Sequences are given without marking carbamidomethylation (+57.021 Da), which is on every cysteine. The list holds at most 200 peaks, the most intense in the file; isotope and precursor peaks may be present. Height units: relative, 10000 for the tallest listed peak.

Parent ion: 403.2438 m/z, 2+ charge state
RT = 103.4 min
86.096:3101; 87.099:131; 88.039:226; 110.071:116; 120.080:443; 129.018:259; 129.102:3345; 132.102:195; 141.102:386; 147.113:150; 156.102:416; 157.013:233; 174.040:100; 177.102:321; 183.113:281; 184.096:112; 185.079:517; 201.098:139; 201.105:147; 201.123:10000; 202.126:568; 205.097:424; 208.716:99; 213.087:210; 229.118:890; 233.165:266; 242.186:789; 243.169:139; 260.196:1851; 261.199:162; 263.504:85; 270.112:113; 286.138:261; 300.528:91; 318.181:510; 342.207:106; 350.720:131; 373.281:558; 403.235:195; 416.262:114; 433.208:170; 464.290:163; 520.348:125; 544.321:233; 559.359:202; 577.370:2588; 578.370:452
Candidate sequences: {"DIGFIKL": "98%"}
Theoretical neutral mass: 804.4745 Da
Error: -1.9 ppm
Explained intensity: 74%
Bonds covered: 5 of 6
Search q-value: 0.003
Measured neutral mass: 804.473 Da
Peak assignments: 201.12 -> a2, 86.10 -> imm. L/I, 577.37 -> y5, 260.20 -> y2, 229.12 -> b2, 242.19 -> y2-18, 202.13 -> a2 isotope, 373.28 -> y3, 318.18 -> int IGF, 578.37 -> y5 isotope, 120.08 -> imm. F, 205.10 -> int GF, 177.10 -> int GF-28, 286.14 -> b3, 88.04 -> a1, 132.10 -> y1, 433.21 -> b4, 261.20 -> y2 isotope, 243.17 -> y2-17, 87.10 -> imm. L/I isotope, 520.35 -> y4

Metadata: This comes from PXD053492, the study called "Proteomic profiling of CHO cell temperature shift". The origin of the sample is Cricetulus griseus. Recorded for this sample: strain: CHO-K1 (monoclonal antibody producing); material: cells; medium: SFM-II; treatment: temperature shift to 31 °C. The peptides come from proteins digested with trypsin. Recorded with HCD fragmentation (instrument: Orbitrap Eclipse).